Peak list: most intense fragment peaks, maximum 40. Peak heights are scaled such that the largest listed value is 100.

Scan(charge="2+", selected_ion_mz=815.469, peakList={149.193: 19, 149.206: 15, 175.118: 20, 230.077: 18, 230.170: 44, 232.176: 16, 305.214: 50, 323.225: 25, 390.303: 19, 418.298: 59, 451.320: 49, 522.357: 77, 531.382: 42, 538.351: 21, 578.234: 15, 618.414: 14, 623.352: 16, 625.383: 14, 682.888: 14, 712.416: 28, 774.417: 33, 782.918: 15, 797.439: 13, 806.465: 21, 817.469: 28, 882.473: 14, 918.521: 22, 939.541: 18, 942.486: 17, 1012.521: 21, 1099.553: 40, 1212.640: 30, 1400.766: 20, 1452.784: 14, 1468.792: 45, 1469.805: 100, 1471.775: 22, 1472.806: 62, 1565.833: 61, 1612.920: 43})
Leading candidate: (+304.21)-LLSGNESSSK(+304.21)
ID confidence: secure
Also possible: none found
Modified residues: a TMTpro tag on the N-terminus and a TMTpro tag on K10
Calculated mass: 1628.9230 Da
Protein's organism: Mus musculus
Measured neutral mass: 1628.923 Da
Order not shown by the fragments: G4-E6
Fragment annotation:
* 451.320 = y1
* 538.351 = y2
* 625.383 = y3
* 712.416 = y4
* 1012.521 = y7
* 1099.553 = y8
* 1212.640 = y9
* 418.298 = b1
* 531.382 = b2
* 618.414 = b3
* 918.521 = b6
* 390.303 = a1
* 806.465 = p-18(2+)
* 305.214 = whole tag

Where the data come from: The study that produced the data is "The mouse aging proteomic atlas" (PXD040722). The sample comes from Mus musculus. The enzyme used for digestion was trypsin. Source instrument: Orbitrap Fusion Lumos.